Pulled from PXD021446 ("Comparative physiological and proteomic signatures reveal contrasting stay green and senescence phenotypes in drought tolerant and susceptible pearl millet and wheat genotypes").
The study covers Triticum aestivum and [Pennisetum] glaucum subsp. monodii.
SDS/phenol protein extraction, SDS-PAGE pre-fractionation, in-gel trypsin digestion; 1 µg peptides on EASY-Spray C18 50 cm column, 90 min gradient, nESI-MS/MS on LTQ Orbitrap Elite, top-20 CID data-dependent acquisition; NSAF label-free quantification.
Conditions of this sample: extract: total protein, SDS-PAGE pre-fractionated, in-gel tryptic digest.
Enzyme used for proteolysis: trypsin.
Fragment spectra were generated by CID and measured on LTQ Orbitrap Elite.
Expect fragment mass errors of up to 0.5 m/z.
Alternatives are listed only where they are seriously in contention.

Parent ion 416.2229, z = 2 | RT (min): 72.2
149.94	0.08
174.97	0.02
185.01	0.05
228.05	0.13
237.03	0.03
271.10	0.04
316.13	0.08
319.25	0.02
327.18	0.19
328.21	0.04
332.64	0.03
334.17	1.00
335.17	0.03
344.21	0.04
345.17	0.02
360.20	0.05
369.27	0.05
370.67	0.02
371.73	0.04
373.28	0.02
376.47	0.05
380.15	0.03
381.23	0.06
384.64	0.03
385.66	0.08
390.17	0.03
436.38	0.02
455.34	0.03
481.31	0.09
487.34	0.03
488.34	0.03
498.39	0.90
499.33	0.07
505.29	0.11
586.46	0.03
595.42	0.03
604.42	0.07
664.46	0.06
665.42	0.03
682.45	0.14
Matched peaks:
| m/z | ion |
|---|---|
| 237.03 | y2 +SM |
| 334.17 | y3 +P |
| 505.29 | y4 +K[Carbamyl] |
| 604.42 | y5 +V |
| 228.05 | b2 +LN |
| 327.18 | b3 +V |
| 498.39 | b4 +K[Carbamyl] |
| 595.42 | b5 +P |
| 682.45 | b6 +S |
| 316.13 | y3-18 |
| 487.34 | y4-18 |
| 481.31 | b4-17 |
| 664.46 | b6-18 |
| 499.33 | b4 isotope |
Sequence: LNVK[Carbamyl]PSM
P(correct): 90%
PTMs: carbamylation on K4
Molecular formula: C35H62N10O11S
Matched intensity: 75%
Bonds covered: 5 of 6
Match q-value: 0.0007
Stretches of unproven order: L1-N2